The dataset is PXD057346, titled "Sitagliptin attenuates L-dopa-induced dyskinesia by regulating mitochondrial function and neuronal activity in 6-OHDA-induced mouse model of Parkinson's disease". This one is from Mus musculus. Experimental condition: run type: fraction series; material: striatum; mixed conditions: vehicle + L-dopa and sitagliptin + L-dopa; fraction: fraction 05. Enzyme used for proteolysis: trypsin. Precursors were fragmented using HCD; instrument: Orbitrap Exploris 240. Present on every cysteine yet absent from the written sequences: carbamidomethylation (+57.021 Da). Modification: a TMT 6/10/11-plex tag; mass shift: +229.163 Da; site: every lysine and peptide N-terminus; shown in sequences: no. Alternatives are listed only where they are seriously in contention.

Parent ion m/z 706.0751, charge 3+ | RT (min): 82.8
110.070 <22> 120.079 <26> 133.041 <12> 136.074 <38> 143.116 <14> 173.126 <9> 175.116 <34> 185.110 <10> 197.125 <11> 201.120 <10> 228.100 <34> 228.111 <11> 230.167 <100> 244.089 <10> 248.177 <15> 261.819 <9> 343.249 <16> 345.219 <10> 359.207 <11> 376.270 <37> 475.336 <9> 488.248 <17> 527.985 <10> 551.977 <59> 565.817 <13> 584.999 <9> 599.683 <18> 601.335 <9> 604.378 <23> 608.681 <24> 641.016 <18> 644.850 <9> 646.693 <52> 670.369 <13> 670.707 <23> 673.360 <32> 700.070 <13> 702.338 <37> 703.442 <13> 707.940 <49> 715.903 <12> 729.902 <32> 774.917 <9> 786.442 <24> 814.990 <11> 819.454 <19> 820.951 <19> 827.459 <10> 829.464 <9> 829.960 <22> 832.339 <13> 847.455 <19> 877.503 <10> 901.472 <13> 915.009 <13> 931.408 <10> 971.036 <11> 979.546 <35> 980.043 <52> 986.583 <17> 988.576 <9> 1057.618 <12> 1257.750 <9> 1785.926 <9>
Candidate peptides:
- EEVDKAASGLLSIGLR (near certain, 99%)
PTMs: only the fixed ones
Intensity explained: 38%
Bonds covered: 14 of 15
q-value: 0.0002
From protein: Medium-chain acyl-CoA ligase ACSF2, mitochondrial (Acsf2, Q8VCW8)
Residues: 107-122
Organism: Mus musculus
Order not fixed by the main ion series: V3-D4
Fragment annotation: 175.116 (y_1+) | 230.167 (intact tag) | 345.219 (y_3+) | 359.207 (b_1+) | 488.248 (b_2+) | 565.817 (b_6++) | 601.335 (b_7++) | 644.850 (b_8++) | 673.360 (b_9++) | 700.070 (p-H2O+++) | 702.338 (b_4+) | 707.940 (y_12++) | 729.902 (b_10++) | 786.442 (b_11++) | 814.990 (y_14++) | 820.951 (b_12-H2O++) | 829.960 (b_12++) | 877.503 (b_13-H2O++) | 915.009 (b_14++) | 986.583 (y_10+) | 1057.618 (y_11+)